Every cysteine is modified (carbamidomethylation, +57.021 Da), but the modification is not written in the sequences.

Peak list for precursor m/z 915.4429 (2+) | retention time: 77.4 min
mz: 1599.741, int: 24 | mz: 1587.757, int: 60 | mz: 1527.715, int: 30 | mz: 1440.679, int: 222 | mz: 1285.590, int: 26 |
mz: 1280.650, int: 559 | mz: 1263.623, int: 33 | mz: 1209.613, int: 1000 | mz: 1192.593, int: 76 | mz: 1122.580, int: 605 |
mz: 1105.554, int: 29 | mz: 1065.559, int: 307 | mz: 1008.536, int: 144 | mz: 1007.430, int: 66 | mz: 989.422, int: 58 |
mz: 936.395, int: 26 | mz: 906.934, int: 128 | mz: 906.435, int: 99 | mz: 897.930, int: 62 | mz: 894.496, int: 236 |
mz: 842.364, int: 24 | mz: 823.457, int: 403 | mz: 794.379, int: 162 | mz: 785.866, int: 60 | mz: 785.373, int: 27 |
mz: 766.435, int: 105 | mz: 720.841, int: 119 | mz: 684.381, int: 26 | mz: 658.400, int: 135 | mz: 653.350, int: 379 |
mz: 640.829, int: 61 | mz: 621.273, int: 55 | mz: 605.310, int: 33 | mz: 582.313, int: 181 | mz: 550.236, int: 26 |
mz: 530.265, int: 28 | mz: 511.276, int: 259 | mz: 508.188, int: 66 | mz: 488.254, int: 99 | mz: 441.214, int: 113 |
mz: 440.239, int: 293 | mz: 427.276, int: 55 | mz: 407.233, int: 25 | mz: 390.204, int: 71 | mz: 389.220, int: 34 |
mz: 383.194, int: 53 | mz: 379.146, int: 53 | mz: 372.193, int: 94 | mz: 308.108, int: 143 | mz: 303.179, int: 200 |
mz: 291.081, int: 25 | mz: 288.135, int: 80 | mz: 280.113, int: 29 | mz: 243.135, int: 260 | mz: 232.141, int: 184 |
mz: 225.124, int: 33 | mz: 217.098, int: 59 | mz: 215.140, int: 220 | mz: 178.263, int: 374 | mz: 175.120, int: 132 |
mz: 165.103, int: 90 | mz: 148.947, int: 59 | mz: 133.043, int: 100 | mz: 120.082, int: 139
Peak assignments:
175.120 → y1
232.141 → y2
303.179 → y3
440.239 → y4
511.276 → y5
582.313 → y6
653.350 → y7
766.435 → y8
823.457 → y9
894.496 → y10
1008.536 → y11
1065.559 → y12
1122.580 → y13
1209.613 → y14
605.310 → y14++
1280.650 → y15
640.829 → y15++
1440.679 → y16
720.841 → y16++
1587.757 → y17
794.379 → y17++
243.135 → b2
390.204 → b3
550.236 → b4
621.273 → b5
936.395 → b9
1007.430 → b10
1527.715 → b16
1105.554 → y13-NH3
1192.593 → y14-NH3
1263.623 → y15-NH3
785.373 → y17-H2O++
785.866 → y17-NH3++
225.124 → b2-H2O
372.193 → b3-H2O
989.422 → b10-H2O
215.140 → a2
906.435 → precursor-H2O++
906.934 → precursor-NH3++
280.113 → internal FC-CO
308.108 → internal FC
379.146 → internal FCA
120.082 → immonium F
133.043 → immonium C(cam)
Candidate: EIFCASGGNAGIAAAHAGR
Estimated probability: 0.99
Other contenders: -
Modifications: only the fixed ones; Molecular formula: C76H120N26O25S; Calculated mass: 1828.8639 Da; Share of listed intensity explained: 84%; Protein match: L-serine ammonia-lyase (RHE_CH04092, Q2K2V1); Protein positions: 58-76; Protein's organism: Rhizobium etli; Residues whose order the peaks leave open: E1-I2

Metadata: Sampled organism(s): Rhizobium etli CFN 42. Conditions of this sample: strain: CFN42; material: bacteroids from root nodules; setting: symbiosis with Phaseolus vulgaris; time: 18 days post-inoculation. Protease used: trypsin. Setup: LTQ, HCD.